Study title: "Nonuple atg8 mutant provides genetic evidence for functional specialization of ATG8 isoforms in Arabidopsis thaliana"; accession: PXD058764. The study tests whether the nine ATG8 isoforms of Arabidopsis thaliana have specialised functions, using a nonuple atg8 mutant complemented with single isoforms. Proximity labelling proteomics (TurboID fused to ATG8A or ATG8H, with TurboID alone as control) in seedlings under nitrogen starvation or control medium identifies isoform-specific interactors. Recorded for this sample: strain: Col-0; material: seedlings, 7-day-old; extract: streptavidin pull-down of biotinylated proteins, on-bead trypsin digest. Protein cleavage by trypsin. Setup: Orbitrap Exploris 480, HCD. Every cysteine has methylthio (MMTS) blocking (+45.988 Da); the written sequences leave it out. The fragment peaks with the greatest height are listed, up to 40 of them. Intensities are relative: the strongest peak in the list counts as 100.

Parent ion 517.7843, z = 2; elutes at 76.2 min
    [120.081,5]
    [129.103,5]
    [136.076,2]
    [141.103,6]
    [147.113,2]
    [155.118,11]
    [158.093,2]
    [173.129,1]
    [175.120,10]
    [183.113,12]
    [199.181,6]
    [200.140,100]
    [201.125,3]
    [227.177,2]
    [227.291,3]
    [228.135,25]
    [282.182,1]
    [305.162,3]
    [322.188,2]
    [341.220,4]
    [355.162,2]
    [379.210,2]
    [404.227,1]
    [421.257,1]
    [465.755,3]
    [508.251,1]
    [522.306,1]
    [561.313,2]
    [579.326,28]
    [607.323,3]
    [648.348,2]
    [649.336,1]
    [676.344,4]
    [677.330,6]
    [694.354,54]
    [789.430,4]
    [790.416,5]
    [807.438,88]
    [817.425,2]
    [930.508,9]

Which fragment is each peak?
y_1 at 175.120, y_2 at 322.188, y_3 at 421.257, y_4 at 522.306, y_5 at 579.326, y_6 at 694.354, y_7 at 807.438, y_7++ at 404.227, b_2 at 228.135, b_3 at 341.220, y_1-NH3 at 158.093, y_2-NH3 at 305.162, y_5-H2O at 561.313, y_6-H2O at 676.344, y_6-NH3 at 677.330, y_7-H2O at 789.430, y_7-NH3 at 790.416, a_2 at 200.140, internal TV-CO at 173.129, internal TV-H2O at 183.113, internal IL-CO at 199.181, internal TV at 201.125, internal IL at 227.177, F immonium at 120.081

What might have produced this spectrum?
NILDGTVFR
Probability: 0.99

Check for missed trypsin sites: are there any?
Missed cleavages: none.